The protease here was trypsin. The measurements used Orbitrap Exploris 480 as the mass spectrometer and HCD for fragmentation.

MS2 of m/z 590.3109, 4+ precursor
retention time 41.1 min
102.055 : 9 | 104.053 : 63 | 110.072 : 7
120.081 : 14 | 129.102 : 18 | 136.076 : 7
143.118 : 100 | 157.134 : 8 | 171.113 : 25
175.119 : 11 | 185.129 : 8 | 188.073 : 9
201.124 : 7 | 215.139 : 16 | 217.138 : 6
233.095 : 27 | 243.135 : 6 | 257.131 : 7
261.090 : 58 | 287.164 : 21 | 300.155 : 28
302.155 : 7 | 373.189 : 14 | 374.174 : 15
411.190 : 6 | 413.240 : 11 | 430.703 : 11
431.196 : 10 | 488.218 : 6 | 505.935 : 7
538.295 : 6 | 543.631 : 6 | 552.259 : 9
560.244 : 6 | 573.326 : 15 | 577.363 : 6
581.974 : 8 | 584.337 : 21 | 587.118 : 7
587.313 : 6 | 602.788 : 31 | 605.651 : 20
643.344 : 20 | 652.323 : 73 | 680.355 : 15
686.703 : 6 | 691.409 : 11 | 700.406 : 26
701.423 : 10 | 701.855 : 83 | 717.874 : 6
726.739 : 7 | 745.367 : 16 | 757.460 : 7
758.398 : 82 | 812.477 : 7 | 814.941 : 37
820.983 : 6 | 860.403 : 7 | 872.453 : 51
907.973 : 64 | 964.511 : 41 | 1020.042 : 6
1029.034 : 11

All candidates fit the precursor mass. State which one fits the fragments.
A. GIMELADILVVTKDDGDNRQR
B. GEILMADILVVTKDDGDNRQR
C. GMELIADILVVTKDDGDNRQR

A
Per candidate, the matched b and y ions number 26 for A, 22 for B and 23 for C.

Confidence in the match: 99%
What each peak is: 143.118 -> a(2)+ | 701.855 -> y(12)++ | 758.398 -> y(13)++ | 652.323 -> y(11)++ | 907.973 -> y(16)++ | 104.053 -> imm. M | 261.090 -> internal ME | 872.453 -> y(15)++ | 964.511 -> y(17)++ | 814.941 -> y(14)++ | 602.788 -> y(10)++ | 300.155 -> internal LAD | 233.095 -> internal ME-CO | 171.113 -> b(2)+ | 287.164 -> y(4)++ | 605.651 -> y(16)+++ | 643.344 -> y(17)+++ | 745.367 -> y(6)+ | 215.139 -> internal EL-CO | 374.174 -> internal IME | 573.326 -> y(4)+ | 373.189 -> y(6)++ | 430.703 -> y(7)++ | 1029.034 -> y(18)++ | 175.119 -> y(1)+ | 413.240 -> internal LADI | 431.196 -> b(4)+ | 552.259 -> y(9)++ | 102.055 -> imm. E | 185.129 -> internal LA | 157.134 -> internal LA-CO | 581.974 -> y(15)+++ | 201.124 -> internal VT | 860.403 -> y(7)+ | 505.935 -> y(13)+++ | 302.155 -> b(3)+ | 488.218 -> y(8)++ | 543.631 -> y(14)+++ | 1020.042 -> y(18)-H2O++ | 243.135 -> internal EL